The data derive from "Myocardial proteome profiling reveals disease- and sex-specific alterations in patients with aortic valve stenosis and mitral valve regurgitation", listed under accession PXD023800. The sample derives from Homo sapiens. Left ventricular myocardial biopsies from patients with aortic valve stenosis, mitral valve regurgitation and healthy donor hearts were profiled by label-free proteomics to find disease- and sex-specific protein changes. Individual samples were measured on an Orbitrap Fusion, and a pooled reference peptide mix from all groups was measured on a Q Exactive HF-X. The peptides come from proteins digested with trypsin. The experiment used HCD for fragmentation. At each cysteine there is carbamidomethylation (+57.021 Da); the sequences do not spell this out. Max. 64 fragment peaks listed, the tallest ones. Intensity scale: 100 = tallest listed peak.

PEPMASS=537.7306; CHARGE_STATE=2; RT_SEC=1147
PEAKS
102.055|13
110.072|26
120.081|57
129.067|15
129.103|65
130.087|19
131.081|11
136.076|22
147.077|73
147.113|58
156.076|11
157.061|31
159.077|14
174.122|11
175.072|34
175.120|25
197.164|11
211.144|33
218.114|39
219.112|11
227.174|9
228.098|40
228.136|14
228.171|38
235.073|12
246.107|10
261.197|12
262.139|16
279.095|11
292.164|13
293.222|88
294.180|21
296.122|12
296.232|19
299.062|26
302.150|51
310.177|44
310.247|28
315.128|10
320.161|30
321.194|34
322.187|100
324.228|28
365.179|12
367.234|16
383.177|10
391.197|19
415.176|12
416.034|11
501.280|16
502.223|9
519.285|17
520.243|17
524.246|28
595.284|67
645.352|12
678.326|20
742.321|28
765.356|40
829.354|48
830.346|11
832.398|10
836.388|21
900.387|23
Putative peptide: SSASM[Oxidation]ASDFR (very strong, 99%)
Chemical formula: C42H67N13O18S | Monoisotopic mass: 1073.4448 Da | Mass error: +1.7 ppm | Share of listed intensity explained: 41% | Backbone bonds with an ion: 7 of 9 | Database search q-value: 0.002 | Species: Homo sapiens | Termini: one end was not made by the enzyme
Labelled peaks: 175.12 -> y1+, 322.19 -> y2+, 524.25 -> y4+, 595.28 -> y5+, 742.32 -> y6+, 829.35 -> y7+, 415.18 -> y7++, 900.39 -> y8+, 175.07 -> b2+, 246.11 -> b3+, 765.36 -> y7-CH4SO+, 383.18 -> y7-CH4SO++, 836.39 -> y8-CH4SO+, 157.06 -> b2-H2O+, 228.10 -> b3-H2O+, 315.13 -> b4-H2O+, 147.08 -> a2+, 218.11 -> a3+, 120.08 -> F immonium